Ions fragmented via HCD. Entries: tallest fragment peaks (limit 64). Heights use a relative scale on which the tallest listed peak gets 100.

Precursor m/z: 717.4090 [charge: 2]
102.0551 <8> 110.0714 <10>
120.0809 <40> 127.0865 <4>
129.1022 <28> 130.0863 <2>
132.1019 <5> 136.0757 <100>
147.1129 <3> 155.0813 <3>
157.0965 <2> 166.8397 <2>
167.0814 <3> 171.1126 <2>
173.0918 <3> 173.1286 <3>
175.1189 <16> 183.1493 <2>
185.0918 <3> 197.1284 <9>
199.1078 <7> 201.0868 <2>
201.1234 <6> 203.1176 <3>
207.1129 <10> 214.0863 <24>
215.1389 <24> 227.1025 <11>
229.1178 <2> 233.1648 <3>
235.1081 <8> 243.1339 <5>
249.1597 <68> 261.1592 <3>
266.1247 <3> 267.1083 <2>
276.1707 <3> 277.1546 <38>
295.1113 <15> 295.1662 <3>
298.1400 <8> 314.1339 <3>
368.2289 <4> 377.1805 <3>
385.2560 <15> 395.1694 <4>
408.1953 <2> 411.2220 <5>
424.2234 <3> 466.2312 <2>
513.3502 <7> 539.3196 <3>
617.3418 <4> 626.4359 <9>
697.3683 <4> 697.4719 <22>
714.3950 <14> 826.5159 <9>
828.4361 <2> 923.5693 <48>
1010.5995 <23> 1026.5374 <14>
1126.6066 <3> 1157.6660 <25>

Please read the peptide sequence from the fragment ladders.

From precursor m/z 717.4090 and charge 2+, the neutral mass comes to 1432.803 Da.

y ions, from the C-terminus, starting at water plus a proton (19.018):
y1 175.1189: +156.1011 = R
y3 385.2560: +210.1371 = a gap, perhaps L/I + P
y4 513.3502: +128.0942 = K
y5 626.4359: +113.0857 = L/I
y6 697.4719: +71.0360 = A
y7 826.5159: +129.0440 = E
y8 923.5693: +97.0534 = P
y9 1010.5995: +87.0302 = S
y10 1157.6660: +147.0665 = F
Remainder from the last y ion to MH+: 276.14 = a gap, perhaps L/I + Y

b ladder (N-terminus first), start = proton (1.007):
b2 277.1546: +276.1473 = a gap, perhaps L/I + Y
b3 424.2234: +147.0688 = F

These singly charged ions give only part of the sequence: [276.1473 Da]FSPEALK[210.1371 Da]R. Each L may be isoleucine.

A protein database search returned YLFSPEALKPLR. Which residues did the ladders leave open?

276.1473 = YL (calculated 276.147)
210.1371 = PL (calculated 210.137)
The whole peptide comes to 1432.808 Da, against 1432.803 measured.

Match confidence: very strong
Ions assigned: immonium Y at 136.08, a2+ at 249.16, y8+ at 923.57, immonium F at 120.08, b2+ at 277.15, y10+ at 1157.67, y9+ at 1010.60, y6+ at 697.47, y1+ at 175.12, y3+ at 385.26, int(PE) at 227.10, int(FS-CO) at 207.11, y5+ at 626.44, y7+ at 826.52, immonium E at 102.06, int(PEA) at 298.14, int(FS) at 235.11, y4+ at 513.35, int(PE-CO) at 199.11, int(PEAL) at 411.22, y3-NH3+ at 368.23, int(EA-CO) at 173.09, int(SP) at 185.09, int(LF) at 261.16, int(SP-H2O) at 167.08, int(SPE) at 314.13, int(PEALK) at 539.32, int(LF-CO) at 233.16, b3+ at 424.22, int(EA) at 201.09, int(SP-CO) at 157.10